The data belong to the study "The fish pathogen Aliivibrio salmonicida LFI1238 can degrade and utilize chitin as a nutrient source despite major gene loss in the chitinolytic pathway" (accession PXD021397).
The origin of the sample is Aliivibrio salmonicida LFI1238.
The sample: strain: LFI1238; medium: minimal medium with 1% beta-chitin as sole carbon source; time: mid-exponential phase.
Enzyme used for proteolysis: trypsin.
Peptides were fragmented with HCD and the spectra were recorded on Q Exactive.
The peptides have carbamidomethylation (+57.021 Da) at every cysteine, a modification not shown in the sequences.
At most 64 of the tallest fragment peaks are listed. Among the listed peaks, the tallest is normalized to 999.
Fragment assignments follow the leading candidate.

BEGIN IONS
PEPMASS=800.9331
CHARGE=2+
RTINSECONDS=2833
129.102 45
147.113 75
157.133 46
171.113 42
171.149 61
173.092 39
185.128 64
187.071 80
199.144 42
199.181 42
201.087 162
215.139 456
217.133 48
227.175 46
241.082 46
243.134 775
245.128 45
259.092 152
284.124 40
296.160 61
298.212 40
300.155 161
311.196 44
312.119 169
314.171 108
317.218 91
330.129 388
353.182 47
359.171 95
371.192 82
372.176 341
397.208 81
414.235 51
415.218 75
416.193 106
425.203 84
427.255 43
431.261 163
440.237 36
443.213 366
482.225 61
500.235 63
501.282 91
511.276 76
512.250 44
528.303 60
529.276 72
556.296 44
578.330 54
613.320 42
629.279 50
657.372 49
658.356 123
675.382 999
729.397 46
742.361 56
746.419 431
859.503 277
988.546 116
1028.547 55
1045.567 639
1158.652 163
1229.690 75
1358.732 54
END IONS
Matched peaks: 147.113 y_1 +K; 317.218 y_3 +GL; 431.261 y_4 +N; 578.330 y_5 +F; 675.382 y_6 +P; 746.419 y_7 +A; 859.503 y_8 +L; 988.546 y_9 +E; 1045.567 y_10 +G; 1158.652 y_11 +L; 1229.690 y_12 +A; 1358.732 y_13 +E; 243.134 b_2 +IE; 372.176 b_3 +E; 443.213 b_4 +A; 556.296 b_5 +L; 613.320 b_6 +G; 742.361 b_7 +E; 129.102 y_1-H2O; 414.235 y_4-NH3; 658.356 y_6-NH3; 729.397 y_7-NH3; 1028.547 y_10-NH3; 425.203 b_4-H2O; 215.139 a_2; 415.218 a_4; 528.303 a_5; 157.133 int. AL-CO; 171.113 int. LG; 173.092 int. EA-CO; 185.128 int. AL; 187.071 int. GE; 201.087 int. EA; 217.133 int. PF-CO; 241.082 int. EE-H2O; 245.128 int. PF; 259.092 int. EE; 296.160 int. EAL-H2O; 300.155 int. LGE; 312.119 int. EEA-H2O; 314.171 int. EAL; 330.129 int. EEA; 359.171 int. PFN; 371.192 int. EALG; 416.193 int. PFNG; 529.276 int. PFNGL
Candidates, best first:
#1 IEEALGELAPFNGLK (prob. 0.99)
Theoretical neutral mass: 1599.8508 Da
Matched intensity: 89%
Cleavages seen: 12 of 14
Protein match: Enolase (eno, B6EKL8)
Organism: Aliivibrio salmonicida
Precursor neutral mass: 1599.852 Da